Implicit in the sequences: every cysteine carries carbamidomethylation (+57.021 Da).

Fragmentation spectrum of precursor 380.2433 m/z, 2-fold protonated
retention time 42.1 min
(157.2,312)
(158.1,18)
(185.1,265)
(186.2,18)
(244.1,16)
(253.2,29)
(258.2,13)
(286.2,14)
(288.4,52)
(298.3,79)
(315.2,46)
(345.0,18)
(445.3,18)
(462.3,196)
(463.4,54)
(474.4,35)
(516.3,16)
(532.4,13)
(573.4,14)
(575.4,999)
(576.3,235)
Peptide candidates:
  AILFAPK (0.99)
Modified residues: none
Molecular formula: C38H62N8O8
Theoretical neutral mass: 758.4691 Da
Bond coverage: 4 of 6
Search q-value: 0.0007
Ions assigned:
(157.2,312) (a2)
(158.1,18) (?)
(185.1,265) (b2)
(186.2,18) (?)
(244.1,16) (y2)
(253.2,29) (?)
(258.2,13) (?)
(286.2,14) (?)
(288.4,52) (y5 2+)
(298.3,79) (b3)
(315.2,46) (y3)
(345.0,18) (?)
(445.3,18) (?)
(462.3,196) (y4)
(463.4,54) (y4 isotope)
(474.4,35) (?)
(516.3,16) (b5)
(532.4,13) (?)
(573.4,14) (?)
(575.4,999) (y5)
(576.3,235) (y5 isotope)

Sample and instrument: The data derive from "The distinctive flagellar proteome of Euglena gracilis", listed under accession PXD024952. The sample analysed here came from Euglena gracilis. The peptides come from proteins digested with trypsin. Tandem mass spectra were obtained on LTQ Orbitrap Velos by means of CID fragmentation. Fragment masses are of low resolution, good to about 0.5 m/z.